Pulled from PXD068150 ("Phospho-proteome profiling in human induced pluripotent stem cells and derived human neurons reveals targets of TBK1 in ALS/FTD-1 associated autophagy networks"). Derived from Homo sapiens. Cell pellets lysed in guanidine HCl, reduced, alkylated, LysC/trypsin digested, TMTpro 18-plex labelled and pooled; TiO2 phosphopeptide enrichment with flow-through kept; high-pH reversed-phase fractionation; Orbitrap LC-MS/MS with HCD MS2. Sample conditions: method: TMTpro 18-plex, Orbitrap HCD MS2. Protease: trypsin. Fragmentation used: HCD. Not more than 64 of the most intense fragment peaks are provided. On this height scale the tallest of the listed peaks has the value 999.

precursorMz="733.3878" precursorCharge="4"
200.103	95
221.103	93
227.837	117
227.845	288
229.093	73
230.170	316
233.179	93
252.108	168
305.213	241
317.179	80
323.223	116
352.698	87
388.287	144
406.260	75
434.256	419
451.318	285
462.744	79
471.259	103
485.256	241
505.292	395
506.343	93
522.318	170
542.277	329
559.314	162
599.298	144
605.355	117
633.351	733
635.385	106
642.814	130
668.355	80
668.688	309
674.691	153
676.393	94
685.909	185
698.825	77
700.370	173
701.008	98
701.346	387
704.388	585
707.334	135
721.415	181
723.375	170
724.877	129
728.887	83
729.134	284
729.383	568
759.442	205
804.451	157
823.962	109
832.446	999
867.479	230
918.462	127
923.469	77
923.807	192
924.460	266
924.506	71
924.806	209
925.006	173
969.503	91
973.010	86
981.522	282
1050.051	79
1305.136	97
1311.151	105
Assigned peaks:
b(5) 832.446
b(3) 633.351
b(4) 704.388
parent-17^4+i 729.383
b(1) 434.256
b(2) 505.292
b(7)^2 542.277
y(1) 451.318
parent-17^4 729.134
y(11)^2 981.522
b(6)^2 485.256
whole tag 305.213
y(9)^2 867.479
y(7)^2 759.442
y(6)^2 685.909
y(12)^3 700.370
internal HN 252.108
a(5) 804.451
b(8)^2 599.298
b(10)^2 707.334
b(9)^2 642.814
a(3) 605.355
y(8)^2 823.962
y(5)^2 635.385
internal AQ 200.103
a(4) 676.393
y(3)^2 506.343
b(6) 969.503
y(11)-17^2 973.010
parent-18^4 728.887
y(12)^2 1050.051
b(10)-17^2 698.825
a(1) 406.260
internal NN 229.093
y(10)^2 924.506
Ranked matches: {"[TMTpro]-EAQAQHNNSEFTEEQK[TMTpro]K[TMTpro]": "99%"}
PTMs: a TMTpro tag on the N-terminus, a TMTpro tag on K16 and a TMTpro tag on K17; Explained intensity: 64%; Bonds covered: 14 of 16; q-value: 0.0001; Protein match: Axin interactor, dorsalization-associated protein (AIDA, Q96BJ3); Location: 45-61; Protein's organism: Homo sapiens; Observed mass: 2929.522 Da